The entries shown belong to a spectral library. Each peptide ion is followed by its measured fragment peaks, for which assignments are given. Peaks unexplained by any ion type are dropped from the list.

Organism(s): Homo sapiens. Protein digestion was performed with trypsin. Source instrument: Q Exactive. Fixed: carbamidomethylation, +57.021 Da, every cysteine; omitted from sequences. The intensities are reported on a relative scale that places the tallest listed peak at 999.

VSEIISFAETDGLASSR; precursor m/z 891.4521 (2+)
102.055 [84] (immonium E)
120.081 [236] (immonium F)
169.096 [153] (b2-H2O)
175.119 [113] (y1)
187.107 [96] (b2)
201.122 [56] (internal IS)
215.138 [66] (internal EI-CO)
217.082 [90] (internal SE)
243.133 [64] (internal EI)
298.139 [387] (b3-H2O)
316.149 [396] (b3)
330.165 [256] (internal SEI)
349.183 [75] (y3)
401.241 [187] (a4)
420.217 [84] (y4)
429.233 [305] (b4)
443.249 [118] (internal SEII)
542.315 [50] (b5)
590.325 [298] (y6)
705.351 [115] (y7)
806.398 [173] (y8)
935.439 [317] (y9)
1006.478 [526] (y10)
1153.545 [404] (y11)
1240.577 [999] (y12)
1353.658 [481] (y13)
ID confidence: 99%

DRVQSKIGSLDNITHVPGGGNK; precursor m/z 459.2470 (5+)
101.071 [56] (immonium Q)
110.071 [273] (immonium H)
129.102 [230] (y1-H2O)
130.086 [54] (y1-NH3)
145.061 [45] (internal GS)
147.113 [67] (y1)
173.128 [95] (internal SL-CO)
183.112 [45] (internal SL-H2O)
200.139 [147] (internal VQ-CO)
201.123 [49] (internal SL)
209.140 [60] (internal HV-CO)
228.134 [350] (internal VQ)
229.118 [54] (internal LD)
230.077 [110] (internal DN)
237.135 [78] (internal HV)
239.114 [288] (internal TH)
265.140 [243] (y6²⁺)
272.136 [79] (b2)
338.182 [176] (internal THV)
348.693 [85] (b6-H2O²⁺)
357.697 [84] (b6²⁺)
375.198 [85] (y4)
383.206 [108] (y8²⁺)
432.221 [180] (y5)
433.727 [313] (y9²⁺)
477.263 [65] (b9-H2O²⁺)
486.264 [88] (b9²⁺)
490.269 [91] (y10²⁺)
512.250 [73] (y6-NH3)
529.272 [999] (y6)
547.292 [128] (y11²⁺)
596.291 [144] (y12-NH3²⁺)
604.803 [141] (y12²⁺)
628.340 [249] (y7)
714.389 [53] (b6)
765.400 [90] (y8)
866.446 [77] (y9)
ID confidence: 99%

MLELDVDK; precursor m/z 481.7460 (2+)
102.055 [21] (immonium E)
104.053 [508] (immonium M)
129.102 [76] (y1-H2O)
130.086 [47] (y1-NH3)
147.112 [110] (y1)
187.107 [33] (internal DV-CO)
215.103 [30] (internal DV)
215.138 [76] (internal LE-CO)
217.136 [999] (a2)
225.123 [42] (internal LE-H2O)
229.118 [29] (internal LD)
243.133 [109] (internal LE)
244.129 [32] (y2-H2O)
245.131 [151] (b2)
262.139 [251] (y2)
328.187 [14] (internal LDV)
330.128 [29] (internal DVD)
340.149 [91] (internal ELD-H2O)
356.217 [12] (internal LEL)
358.160 [100] (internal ELD)
361.207 [166] (y3)
374.173 [34] (b3)
443.212 [29] (internal LDVD)
457.227 [27] (internal ELDV)
471.244 [42] (internal LELD)
476.234 [143] (y4)
589.317 [190] (y5)
700.349 [108] (y6-H2O)
718.359 [408] (y6)
831.443 [248] (y7)
ID confidence: 99%

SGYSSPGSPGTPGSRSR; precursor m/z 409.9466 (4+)
117.066 [146] (a2)
127.087 [57] (internal PG-CO)
136.076 [727] (immonium Y)
145.061 [153] (b2)
147.076 [37] (internal SS-CO)
155.081 [250] (internal PG)
157.097 [46] (internal SP-CO)
175.071 [34] (internal SS)
175.119 [36] (y1)
185.092 [47] (internal SP)
193.097 [93] (internal GY-CO)
221.092 [39] (internal GY)
224.103 [78] (internal SPG-H2O)
233.092 [52] (internal YS-H2O)
242.113 [137] (internal SPG)
244.140 [409] (y2-H2O)
251.103 [32] (internal YS)
256.129 [86] (internal PGT)
262.151 [34] (y2)
290.113 [47] (b3-H2O)
305.498 [433] (y9³⁺)
308.124 [70] (b3)
321.669 [107] (y6-NH3²⁺)
330.182 [278] (y6²⁺)
377.145 [41] (b4-H2O)
380.706 [102] (y7²⁺)
385.867 [38] (y12³⁺)
400.212 [101] (y8-H2O²⁺)
448.739 [85] (y9-H2O²⁺)
449.235 [81] (y9-NH3²⁺)
457.744 [999] (y9²⁺)
464.176 [58] (b5-H2O)
482.186 [40] (b5)
492.255 [87] (y10-H2O²⁺)
501.260 [107] (y10²⁺)
520.765 [96] (y11-H2O²⁺)
529.771 [149] (y11²⁺)
569.292 [111] (y12-H2O²⁺)
578.297 [58] (y12²⁺)
618.251 [41] (b7-H2O)
636.261 [35] (b7)
642.332 [100] (y6-NH3)
656.324 [36] (y14-H2O²⁺)
659.359 [69] (y6)
800.401 [32] (y8-NH3)
ID confidence: 99%